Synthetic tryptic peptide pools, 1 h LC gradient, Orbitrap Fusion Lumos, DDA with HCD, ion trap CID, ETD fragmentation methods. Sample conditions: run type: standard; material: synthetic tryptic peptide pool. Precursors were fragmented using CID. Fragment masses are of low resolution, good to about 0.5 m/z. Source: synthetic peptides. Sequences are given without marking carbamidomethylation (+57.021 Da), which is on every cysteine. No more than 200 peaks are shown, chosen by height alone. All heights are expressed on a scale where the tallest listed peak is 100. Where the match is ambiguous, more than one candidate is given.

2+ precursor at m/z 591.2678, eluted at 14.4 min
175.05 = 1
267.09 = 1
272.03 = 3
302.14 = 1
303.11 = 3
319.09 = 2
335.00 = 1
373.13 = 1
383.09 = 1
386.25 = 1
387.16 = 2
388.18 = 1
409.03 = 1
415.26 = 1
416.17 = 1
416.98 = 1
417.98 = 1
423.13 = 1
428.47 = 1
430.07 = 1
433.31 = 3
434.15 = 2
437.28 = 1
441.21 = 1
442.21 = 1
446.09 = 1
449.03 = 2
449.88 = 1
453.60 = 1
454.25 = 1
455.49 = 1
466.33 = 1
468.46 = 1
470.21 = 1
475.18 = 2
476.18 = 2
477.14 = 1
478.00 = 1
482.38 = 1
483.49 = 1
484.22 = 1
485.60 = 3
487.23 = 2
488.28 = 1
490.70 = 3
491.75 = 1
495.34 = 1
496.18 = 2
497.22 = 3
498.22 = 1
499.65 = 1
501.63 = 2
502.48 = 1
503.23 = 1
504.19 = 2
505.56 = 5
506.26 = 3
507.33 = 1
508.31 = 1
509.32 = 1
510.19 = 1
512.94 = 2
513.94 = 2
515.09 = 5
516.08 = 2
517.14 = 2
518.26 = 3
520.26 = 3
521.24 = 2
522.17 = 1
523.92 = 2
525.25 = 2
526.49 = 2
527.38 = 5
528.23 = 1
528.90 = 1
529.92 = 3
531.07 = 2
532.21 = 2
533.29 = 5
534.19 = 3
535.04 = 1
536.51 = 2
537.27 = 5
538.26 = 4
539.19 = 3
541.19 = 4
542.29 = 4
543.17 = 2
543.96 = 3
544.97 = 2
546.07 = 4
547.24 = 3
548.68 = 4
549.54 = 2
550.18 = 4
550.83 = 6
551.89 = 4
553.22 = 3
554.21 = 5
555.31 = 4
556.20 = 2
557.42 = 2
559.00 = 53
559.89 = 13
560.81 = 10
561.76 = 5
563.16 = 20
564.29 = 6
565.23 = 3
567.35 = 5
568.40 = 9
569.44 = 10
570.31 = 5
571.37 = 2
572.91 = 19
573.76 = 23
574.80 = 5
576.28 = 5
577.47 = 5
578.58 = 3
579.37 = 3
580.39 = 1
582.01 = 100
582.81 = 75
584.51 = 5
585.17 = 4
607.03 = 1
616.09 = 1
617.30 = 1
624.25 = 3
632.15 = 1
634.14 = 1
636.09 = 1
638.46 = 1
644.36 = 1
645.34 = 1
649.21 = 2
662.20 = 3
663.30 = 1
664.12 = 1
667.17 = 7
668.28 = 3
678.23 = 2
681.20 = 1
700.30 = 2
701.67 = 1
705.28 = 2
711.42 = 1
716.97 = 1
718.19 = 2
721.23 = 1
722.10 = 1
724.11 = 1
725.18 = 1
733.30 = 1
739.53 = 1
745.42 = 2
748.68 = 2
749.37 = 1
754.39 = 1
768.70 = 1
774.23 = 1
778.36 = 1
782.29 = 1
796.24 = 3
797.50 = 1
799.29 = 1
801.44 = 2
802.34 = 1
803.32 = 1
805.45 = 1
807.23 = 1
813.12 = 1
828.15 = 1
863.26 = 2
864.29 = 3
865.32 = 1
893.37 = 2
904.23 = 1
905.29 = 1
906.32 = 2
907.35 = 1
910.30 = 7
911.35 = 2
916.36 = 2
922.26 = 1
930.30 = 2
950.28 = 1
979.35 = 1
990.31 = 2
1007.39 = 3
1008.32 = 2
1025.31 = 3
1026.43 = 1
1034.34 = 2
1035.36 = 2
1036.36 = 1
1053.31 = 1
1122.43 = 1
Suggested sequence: RDNEFSNSGR
Match probability: 99%
Next best: nothing close
Modified residues: none; Chemical formula: C46H72N18O19; Matched intensity: 21%; Bond coverage: 7 of 9; Observed mass: 1180.521 Da; Order taken from the database: S8-R10
Annotated peaks: b2 at 272.03, y4 at 433.31, b4-18 at 497.22, b4-18 13C at 498.22, b4 at 515.09, b4 13C at 516.08, y5 at 520.26, precursor-18^2+ at 582.01, b5 at 662.20, b5 13C at 663.30, y6 at 667.17, y6 13C at 668.28, y7 at 796.24, b7 at 863.26, y8 at 910.30, y8 13C at 911.35, y9 at 1025.31, y9 13C at 1026.43